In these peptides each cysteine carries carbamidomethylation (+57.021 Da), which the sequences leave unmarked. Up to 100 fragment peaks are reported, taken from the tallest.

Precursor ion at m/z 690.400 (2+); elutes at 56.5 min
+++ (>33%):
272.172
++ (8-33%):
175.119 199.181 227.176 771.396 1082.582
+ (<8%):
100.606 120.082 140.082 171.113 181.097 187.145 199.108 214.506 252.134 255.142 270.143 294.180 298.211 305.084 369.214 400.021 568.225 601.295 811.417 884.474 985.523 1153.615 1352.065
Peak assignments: 171.113 internal IG, 175.119 y1, 181.097 internal PT-H2O, 199.108 internal PT, 199.181 a2, 227.176 b2, 252.134 internal APT-H2O, 255.142 y2-NH3, 270.143 internal APT, 272.172 y2, 298.211 b3, 369.214 internal PTIG, 601.295 y5, 771.396 y7, 884.474 y8, 985.523 y9, 1082.582 y10, 1153.615 y11
First choice: LLAPTIGIS[Formyl]VDPR
Certainty: highly likely
Alternative assignments: n/a
Modifications: formylation on S9
Explained intensity: 91%
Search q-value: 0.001
Protein match: 60S ribosomal protein L13 (SMACR_12601, A0A8S8ZXY5)
Residues: 88-100
Neutral mass: 1378.785 Da

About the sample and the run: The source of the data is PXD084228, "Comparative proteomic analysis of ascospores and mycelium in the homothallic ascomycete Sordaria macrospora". Sample source (organism): Sordaria macrospora. Conditions of this sample: genotype: wild type; medium: SWG medium. Proteins were digested with trypsin. MS/MS on Q Exactive HF, fragmentation by HCD.